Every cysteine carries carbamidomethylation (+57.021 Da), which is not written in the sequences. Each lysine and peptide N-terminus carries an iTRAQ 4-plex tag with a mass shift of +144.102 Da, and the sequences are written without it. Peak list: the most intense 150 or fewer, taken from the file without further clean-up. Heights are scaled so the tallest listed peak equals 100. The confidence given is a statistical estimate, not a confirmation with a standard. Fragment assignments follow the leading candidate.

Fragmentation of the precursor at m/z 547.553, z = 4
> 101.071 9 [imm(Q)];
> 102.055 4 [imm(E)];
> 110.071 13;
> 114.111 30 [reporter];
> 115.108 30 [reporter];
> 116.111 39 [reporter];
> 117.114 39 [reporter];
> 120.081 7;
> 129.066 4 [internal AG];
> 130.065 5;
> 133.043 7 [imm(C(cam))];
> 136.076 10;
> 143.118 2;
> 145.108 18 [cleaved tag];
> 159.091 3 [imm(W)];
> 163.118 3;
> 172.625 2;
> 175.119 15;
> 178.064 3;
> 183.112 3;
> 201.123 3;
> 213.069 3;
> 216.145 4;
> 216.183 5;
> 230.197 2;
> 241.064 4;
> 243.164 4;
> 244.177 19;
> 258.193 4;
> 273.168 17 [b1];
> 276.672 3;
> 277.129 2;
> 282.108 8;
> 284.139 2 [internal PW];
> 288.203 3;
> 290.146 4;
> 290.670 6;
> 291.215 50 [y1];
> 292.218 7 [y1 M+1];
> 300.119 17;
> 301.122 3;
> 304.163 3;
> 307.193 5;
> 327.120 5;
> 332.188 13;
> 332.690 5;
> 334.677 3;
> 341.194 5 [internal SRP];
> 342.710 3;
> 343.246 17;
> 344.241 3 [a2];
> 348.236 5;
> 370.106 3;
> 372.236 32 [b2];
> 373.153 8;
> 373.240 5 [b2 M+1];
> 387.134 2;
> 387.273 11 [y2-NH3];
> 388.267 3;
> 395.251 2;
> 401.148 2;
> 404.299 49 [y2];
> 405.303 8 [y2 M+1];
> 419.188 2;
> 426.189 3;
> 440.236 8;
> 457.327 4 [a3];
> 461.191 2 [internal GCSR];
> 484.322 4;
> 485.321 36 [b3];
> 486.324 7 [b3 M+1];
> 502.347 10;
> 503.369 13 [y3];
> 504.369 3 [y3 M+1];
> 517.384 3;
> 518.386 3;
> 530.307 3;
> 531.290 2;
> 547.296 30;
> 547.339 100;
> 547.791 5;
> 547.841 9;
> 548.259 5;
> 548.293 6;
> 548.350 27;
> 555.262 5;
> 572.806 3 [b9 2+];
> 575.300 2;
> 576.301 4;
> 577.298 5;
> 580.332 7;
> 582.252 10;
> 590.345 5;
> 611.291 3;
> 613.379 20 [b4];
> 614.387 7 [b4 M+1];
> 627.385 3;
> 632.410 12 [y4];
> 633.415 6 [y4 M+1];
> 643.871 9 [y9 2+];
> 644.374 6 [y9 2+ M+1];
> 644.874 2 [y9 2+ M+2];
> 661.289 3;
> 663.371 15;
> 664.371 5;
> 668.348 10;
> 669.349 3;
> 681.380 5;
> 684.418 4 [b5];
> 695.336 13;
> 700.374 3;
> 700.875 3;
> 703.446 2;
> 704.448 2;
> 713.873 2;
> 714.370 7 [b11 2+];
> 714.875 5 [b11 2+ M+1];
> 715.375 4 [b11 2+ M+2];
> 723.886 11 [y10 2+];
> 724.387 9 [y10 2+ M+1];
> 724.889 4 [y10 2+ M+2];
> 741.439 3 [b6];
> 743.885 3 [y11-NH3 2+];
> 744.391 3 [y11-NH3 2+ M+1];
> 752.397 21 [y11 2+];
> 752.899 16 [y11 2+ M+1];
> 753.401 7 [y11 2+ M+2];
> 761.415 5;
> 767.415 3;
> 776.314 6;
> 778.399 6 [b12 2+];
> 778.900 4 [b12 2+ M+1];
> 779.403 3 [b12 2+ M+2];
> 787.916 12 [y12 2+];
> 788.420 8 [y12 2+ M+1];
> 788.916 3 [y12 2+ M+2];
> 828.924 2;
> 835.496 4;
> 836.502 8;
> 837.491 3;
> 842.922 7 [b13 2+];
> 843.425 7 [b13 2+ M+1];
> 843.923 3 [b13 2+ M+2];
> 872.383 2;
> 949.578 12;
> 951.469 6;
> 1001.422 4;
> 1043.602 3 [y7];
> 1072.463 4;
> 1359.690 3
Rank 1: QVLQAGCSRPWQEVLK
Confidence: very strong, 99%
Alternative assignments: none in contention
Mods: only the fixed ones
Monoisotopic mass: 2186.1874 Da
Explained intensity: 51%
Bonds covered: 13 of 15
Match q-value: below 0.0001

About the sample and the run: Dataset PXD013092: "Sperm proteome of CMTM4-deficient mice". The sample material stems from Mus musculus. Experimental condition: material: sperm; itraq mix: Cmtm4 knockout and wild type. Protein digestion was performed with trypsin. Mass spectrometer used: Q Exactive.